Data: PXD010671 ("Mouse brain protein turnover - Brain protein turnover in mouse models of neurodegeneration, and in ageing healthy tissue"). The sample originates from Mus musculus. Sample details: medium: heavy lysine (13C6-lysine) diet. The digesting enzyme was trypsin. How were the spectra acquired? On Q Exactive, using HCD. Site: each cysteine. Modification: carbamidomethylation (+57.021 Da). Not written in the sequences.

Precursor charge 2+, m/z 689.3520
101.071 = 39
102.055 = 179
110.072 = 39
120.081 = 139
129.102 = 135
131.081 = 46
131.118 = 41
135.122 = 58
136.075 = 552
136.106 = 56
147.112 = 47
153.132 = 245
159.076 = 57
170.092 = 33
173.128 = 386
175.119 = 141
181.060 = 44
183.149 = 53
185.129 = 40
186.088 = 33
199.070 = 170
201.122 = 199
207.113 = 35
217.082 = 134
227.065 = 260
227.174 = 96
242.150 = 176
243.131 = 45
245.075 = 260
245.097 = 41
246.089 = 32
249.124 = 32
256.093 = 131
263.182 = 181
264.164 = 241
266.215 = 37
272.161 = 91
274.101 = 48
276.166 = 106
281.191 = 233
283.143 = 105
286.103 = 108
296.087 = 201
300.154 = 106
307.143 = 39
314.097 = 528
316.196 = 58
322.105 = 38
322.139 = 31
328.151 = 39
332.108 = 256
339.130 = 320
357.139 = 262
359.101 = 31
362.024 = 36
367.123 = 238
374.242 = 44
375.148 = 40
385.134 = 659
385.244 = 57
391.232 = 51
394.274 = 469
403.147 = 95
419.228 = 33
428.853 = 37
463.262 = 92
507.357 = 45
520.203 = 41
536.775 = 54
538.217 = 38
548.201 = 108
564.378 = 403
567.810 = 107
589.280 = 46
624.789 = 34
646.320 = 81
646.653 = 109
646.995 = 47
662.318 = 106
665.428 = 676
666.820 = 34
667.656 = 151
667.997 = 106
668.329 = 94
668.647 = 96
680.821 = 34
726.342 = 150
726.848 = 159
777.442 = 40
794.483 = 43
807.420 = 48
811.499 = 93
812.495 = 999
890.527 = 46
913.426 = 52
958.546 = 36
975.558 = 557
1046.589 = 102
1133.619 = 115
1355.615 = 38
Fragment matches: 153.132 y1 | 281.191 y2 | 394.274 y3 | 507.357 y4 | 564.378 y5 | 665.428 y6 | 812.495 y7 | 975.558 y8 | 1046.589 y9 | 1133.619 y10 | 245.075 b2 | 332.108 b3 | 403.147 b4 | 135.122 y1-H2O | 136.106 y1-NH3 | 263.182 y2-H2O | 264.164 y2-NH3 | 794.483 y7-H2O | 227.065 b2-H2O | 314.097 b3-H2O | 385.134 b4-H2O | 548.201 b5-H2O | 102.055 a1 | 217.082 a2 | 375.148 a4 | 131.081 int(SA-CO) | 159.076 int(SA) | 227.174 int(IL) | 242.150 int(LQ) | 249.124 int(FT) | 256.093 int(DSA-H2O) | 272.161 int(TGI) | 274.101 int(DSA) | 322.139 int(SAY) | 385.244 int(TGIL) | 419.228 int(FTGI) | 101.071 Q immonium | 120.081 F immonium | 136.075 Y immonium
Best match: EDSAYFTGILQK(+6) [0.99]
Formula: C56[13C]6H94N14O21; Precursor mass error: -1.8 ppm; Explained intensity: 62%; Source protein: Reticulon-1 (Rtn1, Q8K0T0); Position in protein: 118-129; Measured neutral mass: 1376.689 Da